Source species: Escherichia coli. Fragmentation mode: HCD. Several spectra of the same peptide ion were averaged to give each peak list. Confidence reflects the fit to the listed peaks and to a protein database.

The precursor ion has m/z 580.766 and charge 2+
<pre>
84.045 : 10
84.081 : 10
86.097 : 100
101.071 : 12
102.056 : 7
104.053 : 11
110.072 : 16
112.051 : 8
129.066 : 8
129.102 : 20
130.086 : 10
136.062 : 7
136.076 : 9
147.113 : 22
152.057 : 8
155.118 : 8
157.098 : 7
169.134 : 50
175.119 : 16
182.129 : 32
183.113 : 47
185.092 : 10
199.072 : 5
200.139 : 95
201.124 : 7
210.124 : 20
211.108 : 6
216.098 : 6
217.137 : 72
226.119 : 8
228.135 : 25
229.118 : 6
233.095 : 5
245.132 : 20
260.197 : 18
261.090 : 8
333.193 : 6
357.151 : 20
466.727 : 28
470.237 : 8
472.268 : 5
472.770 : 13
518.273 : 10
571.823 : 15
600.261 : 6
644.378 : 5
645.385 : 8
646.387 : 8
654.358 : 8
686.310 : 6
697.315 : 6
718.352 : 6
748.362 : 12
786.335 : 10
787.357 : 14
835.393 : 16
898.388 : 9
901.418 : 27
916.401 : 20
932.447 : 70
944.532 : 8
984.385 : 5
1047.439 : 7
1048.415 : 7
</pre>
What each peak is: 86.097 (immonium L/I), 217.137 (a2), 357.151 (y3), 916.401 (y8), 245.132 (b2), 110.072 (immonium H), 787.357 (y7), 104.053 (immonium M), 84.045 (immonium E-H2O), 898.388 (y8-H2O), 470.237 (y4), 1047.439 (y9), 102.056 (immonium E), 686.310 (y6)
Best candidate: IMETTDLHSN
Match confidence: very high, 99%
Mods: none
Molecular formula: C47H77N13O19S
Calculated mass: 1159.5179 Da
Share of listed intensity explained: 29%
Protein: 2',3'-cyclic-nucleotide 2'-phosphodiesterase/3'-nucleotidase (cpdB, P08331)
Taxon: Escherichia coli
Stretches of unproven order: T5-D6, H8-N10